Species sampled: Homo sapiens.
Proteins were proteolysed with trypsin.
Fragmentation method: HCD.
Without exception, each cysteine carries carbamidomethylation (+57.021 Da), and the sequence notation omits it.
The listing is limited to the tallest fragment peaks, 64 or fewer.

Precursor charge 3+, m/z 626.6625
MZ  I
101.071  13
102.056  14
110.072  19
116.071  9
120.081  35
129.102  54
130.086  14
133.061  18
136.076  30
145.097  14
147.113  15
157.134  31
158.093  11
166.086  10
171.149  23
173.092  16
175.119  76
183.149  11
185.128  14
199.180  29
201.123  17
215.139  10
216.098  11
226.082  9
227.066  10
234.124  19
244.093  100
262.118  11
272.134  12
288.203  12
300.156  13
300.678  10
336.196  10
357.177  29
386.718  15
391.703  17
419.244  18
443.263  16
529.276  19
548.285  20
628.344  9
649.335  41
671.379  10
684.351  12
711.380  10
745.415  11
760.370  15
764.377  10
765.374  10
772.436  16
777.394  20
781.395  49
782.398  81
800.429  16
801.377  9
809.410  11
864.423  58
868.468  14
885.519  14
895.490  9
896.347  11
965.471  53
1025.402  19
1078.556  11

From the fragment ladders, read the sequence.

Neutral mass 1876.966 Da (precursor m/z 626.6625, 3+).

Starting from water plus a proton (19.018), the y series reads from the C-terminus:
y1 175.119: +156.101 = R
y2 288.203: +113.084 = L/I
y3 419.244: +131.041 = M
y4 548.285: +129.041 = E
y5 649.335: +101.050 = T
y6 777.394: +128.059 = Q
y7 864.423: +87.029 = S
y8 965.471: +101.048 = T
y9 1078.556: +113.085 = L/I
From the last y ion to the whole peptide (MH+): 799.42 = a stretch that the mass alone does not identify

Take a proton (1.007) as the start and read the b series from the N-terminus:
b2 272.134: +271.127 = a mass that would fit D + R
b4 529.276: +257.142 = a mass that would fit E + K, or R + T
b5 628.344: +99.068 = V
b7 800.429: +172.085 = a mass that would fit A + T

Sequence with mass gaps: <gap 271.127><gap 257.142>V<gap 172.085>LTSQTEMLR. I and L are not distinguished.

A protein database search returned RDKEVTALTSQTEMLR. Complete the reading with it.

271.127: RD, 271.128 by calculation
257.142: KE, 257.138 by calculation
172.085: TA, 172.085 by calculation
Calculated mass 1876.968 Da; observed 1876.966 Da.

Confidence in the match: confident
Peaks accounted for: 101.07 [imm(Q)] | 102.06 [imm(E)] | 158.09 [y1-NH3] | 175.12 [y1] | 272.13 [b2] | 288.20 [y2] | 419.24 [y3] | 529.28 [b4] | 548.29 [y4] | 628.34 [b5] | 649.34 [y5] | 711.38 [b6-H2O] | 760.37 [y6-NH3] | 772.44 [a7] | 777.39 [y6] | 800.43 [b7] | 864.42 [y7] | 965.47 [y8] | 1078.56 [y9]